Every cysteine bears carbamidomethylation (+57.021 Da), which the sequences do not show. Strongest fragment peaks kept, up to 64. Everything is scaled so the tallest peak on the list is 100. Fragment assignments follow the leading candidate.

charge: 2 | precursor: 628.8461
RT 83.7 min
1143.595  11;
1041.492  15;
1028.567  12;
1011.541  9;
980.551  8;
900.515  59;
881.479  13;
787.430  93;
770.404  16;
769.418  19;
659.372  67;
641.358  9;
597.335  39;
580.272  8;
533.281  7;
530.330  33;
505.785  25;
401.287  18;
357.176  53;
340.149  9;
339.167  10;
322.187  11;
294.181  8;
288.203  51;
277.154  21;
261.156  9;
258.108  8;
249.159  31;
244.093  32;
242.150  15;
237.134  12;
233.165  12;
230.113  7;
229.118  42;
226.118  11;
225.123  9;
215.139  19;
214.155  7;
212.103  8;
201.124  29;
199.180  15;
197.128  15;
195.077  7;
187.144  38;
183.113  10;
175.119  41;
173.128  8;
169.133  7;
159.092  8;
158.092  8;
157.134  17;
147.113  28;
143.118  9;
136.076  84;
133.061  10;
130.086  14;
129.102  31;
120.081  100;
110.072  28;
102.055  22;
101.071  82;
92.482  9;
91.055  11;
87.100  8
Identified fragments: 101.071 [imm Q]; 102.055 [imm E]; 158.092 [y1-NH3]; 175.119 [y1]; 201.124 [a2]; 214.155 [internal QL-CO]; 229.118 [b2]; 230.113 [internal QE-CO]; 242.150 [internal QL]; 244.093 [internal DQ]; 258.108 [internal QE]; 288.203 [y2]; 339.167 [b3-H2O]; 340.149 [b3-NH3]; 357.176 [b3]; 401.287 [y3]; 505.785 [y8-H2O²⁺]; 530.330 [y4]; 641.358 [y5-H2O]; 659.372 [y5]; 769.418 [y6-H2O]; 770.404 [y6-NH3]; 787.430 [y6]; 900.515 [y7]; 1011.541 [y8-NH3]; 1028.567 [y8]; 1143.595 [y9]
Peptide: LDQLQEELLR
Certainty: 99%
Error: +0.3 ppm | Share of listed intensity explained: 53% | From protein: Dynamin-like GTPase OPA1, mitochondrial (opa1, A0A8C4FBA7) | Protein's organism: Dicentrarchus labrax | Residues the ladder does not order: none

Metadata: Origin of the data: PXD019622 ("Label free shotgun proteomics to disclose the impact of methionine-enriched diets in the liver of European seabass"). The sample was obtained from Dicentrarchus labrax. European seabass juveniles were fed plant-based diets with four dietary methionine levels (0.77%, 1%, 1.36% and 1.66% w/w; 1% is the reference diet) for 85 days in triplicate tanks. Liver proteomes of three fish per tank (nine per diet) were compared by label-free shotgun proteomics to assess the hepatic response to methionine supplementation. Recorded for this sample: material: liver; time: 85 days of feeding. The protease here was trypsin. The peptides were measured on Q Exactive.